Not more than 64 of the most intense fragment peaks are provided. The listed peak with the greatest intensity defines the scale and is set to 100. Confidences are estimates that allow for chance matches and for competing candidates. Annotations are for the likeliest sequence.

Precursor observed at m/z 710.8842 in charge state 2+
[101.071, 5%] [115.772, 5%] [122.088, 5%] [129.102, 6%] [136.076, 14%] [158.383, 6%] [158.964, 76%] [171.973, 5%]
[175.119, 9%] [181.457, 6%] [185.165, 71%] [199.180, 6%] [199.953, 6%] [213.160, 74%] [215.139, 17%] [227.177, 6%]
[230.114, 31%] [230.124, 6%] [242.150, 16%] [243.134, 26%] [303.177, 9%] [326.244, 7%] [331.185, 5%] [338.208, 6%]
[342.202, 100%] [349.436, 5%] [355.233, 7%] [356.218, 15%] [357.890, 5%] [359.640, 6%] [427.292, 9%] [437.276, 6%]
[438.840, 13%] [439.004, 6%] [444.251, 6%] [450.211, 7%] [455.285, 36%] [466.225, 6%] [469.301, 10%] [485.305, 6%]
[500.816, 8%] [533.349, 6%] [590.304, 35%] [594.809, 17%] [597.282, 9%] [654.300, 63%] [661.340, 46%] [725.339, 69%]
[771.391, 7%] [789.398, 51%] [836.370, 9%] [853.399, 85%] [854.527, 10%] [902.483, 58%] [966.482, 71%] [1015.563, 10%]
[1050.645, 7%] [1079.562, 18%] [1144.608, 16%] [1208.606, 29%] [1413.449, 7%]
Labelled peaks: y1 +R at 175.12 | y2 +Q at 303.18 | y3 +M(ox) at 450.21 | y4 +F at 597.28 | y5 +G at 654.30 | y6 +A at 725.34 | y7 +Q at 853.40 | y8 +L at 966.48 | y9 +I at 1079.56 | y10 +E at 1208.61 | b2 +VL at 213.16 | b3 +E at 342.20 | b4 +I at 455.29 | y5-CH4SO at 590.30 | y6-CH4SO at 661.34 | y7-CH4SO at 789.40 | y7-NH3 at 836.37 | y8-CH4SO at 902.48 | y9-CH4SO at 1015.56 | y10-CH4SO at 1144.61 | b4-H2O at 437.28 | a2 at 185.17 | a4 at 427.29 | internal IL-CO at 199.18 | internal LE-CO at 215.14 | internal IL at 227.18 | internal LQ at 242.15 | internal LE at 243.13 | internal LEI-H2O at 338.21 | internal ILQ at 355.23 | internal LEI at 356.22 | internal LEIL at 469.30 | imm. Q at 101.07
Peptide call: VLEILQAGFM(ox)QR
How sure: 99%
Calculated monoisotopic mass: 1419.7544 Da
Precursor mass error: -0.4 ppm
Share of listed intensity explained: 77%
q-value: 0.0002
Species: Nitrososphaera viennensis
Residues the ladder does not order: V1-L2

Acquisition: Sample organism: Nitrososphaera viennensis EN76. Conditions of this sample: strain: EN76; material: membrane fraction; medium: freshwater medium with ammonium chloride and pyruvate; setting: continuous bioreactor culture; extract: n-dodecyl-beta-D-maltoside solubilised membrane proteins, gel bands. The peptides result from digestion with trypsin. The mass spectrometer was Q Exactive HF. Fragment m/z values are singly charged equivalents where a charge could be assigned, and as recorded otherwise.